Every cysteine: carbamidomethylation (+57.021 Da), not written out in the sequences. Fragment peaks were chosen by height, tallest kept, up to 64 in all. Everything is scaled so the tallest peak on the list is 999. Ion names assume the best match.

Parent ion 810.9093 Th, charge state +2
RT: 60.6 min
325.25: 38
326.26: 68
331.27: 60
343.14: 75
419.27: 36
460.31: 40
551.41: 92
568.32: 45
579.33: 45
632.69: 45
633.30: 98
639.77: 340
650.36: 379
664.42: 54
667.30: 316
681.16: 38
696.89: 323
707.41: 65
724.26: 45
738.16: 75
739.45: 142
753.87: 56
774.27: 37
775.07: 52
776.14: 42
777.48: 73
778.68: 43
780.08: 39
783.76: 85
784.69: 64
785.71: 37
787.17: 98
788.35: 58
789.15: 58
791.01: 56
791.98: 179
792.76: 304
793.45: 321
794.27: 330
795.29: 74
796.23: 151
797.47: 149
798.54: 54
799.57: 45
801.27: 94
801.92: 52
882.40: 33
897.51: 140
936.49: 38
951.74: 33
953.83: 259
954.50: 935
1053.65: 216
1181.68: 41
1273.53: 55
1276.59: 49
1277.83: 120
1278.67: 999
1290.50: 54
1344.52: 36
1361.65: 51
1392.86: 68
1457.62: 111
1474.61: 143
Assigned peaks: 579.33: y5+ | 739.45: y6+ +C | 897.51: y8+ +SA | 954.50: y9+ +G | 1053.65: y10+ +V | 1181.68: y11+ +Q | 1278.67: y12+ +P | 639.77: y12++ | 1392.86: y13+ +N | 696.89: y13++ | 753.87: y14++ +N | 343.14: b3+ +NNN | 568.32: b5+ +PQ | 667.30: b6+ +V | 724.26: b7+ +G | 882.40: b9+ +SA | 936.49: y9-H2O+ | 325.25: b3-H2O+ | 650.36: b6-NH3+ | 707.41: b7-NH3+ | 793.45: y7-NH3+ or b8-H2O+ | 801.92: parent-H2O++
Likeliest peptide: NNNPQVGSACLEAIK[+6.0201] (99%)
Mods: a heavy SILAC label on K15
Formula: C60[13C]6H111N21O24S
Calculated monoisotopic mass: 1619.8033 Da
Precursor error: +0.5 ppm
Explained intensity: 56%
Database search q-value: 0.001
Organism: Saccharomyces cerevisiae
Observed mass: 1619.804 Da
Residues whose order the peaks leave open: S8-A9, L11-K15

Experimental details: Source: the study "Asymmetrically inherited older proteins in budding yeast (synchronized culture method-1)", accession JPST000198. Species: Saccharomyces cerevisiae. The sample: material: daughter cells; treatment: alpha-factor synchronization; time: one cell cycle after G1 release; fraction: fraction 9. enzyme=trypsin. The instrument was LTQ Orbitrap. The fragment scans are low resolution (about ±0.5 m/z).